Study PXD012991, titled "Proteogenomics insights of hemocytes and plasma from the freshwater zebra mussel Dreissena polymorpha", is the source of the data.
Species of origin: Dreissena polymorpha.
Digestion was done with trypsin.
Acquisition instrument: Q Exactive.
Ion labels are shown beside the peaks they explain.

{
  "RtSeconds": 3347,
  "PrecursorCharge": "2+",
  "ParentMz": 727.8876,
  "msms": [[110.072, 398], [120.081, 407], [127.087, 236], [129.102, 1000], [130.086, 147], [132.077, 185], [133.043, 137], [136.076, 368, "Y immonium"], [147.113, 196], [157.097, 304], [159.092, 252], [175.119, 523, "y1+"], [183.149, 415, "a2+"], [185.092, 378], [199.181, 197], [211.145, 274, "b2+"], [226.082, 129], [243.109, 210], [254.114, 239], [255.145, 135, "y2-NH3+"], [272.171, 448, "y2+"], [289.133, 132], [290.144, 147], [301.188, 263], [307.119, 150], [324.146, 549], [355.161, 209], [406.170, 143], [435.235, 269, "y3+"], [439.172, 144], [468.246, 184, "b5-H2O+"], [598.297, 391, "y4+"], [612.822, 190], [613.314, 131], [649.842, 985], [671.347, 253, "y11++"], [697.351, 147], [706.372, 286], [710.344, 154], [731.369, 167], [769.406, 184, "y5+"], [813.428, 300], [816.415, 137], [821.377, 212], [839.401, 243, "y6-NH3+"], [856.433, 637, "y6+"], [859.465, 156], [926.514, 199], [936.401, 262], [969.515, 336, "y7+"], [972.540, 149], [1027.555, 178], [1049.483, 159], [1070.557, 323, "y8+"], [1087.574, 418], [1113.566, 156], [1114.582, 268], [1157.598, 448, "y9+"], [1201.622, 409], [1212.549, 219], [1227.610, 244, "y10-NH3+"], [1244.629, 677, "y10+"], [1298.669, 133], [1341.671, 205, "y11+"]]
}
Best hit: IPSSTLSK[+43.0058]YYPR
ID confidence: highly likely, 90%
Formula: C66H103N17O20; Explained intensity: 36%; Backbone bonds with an ion: 11 of 11; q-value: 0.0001; Protein match: Vacuolar proton pump subunit B (DPMN_165853, A0A9D4EXM6); Protein positions: 488-499; Organism: Dreissena polymorpha; Neutral mass: 1453.761 Da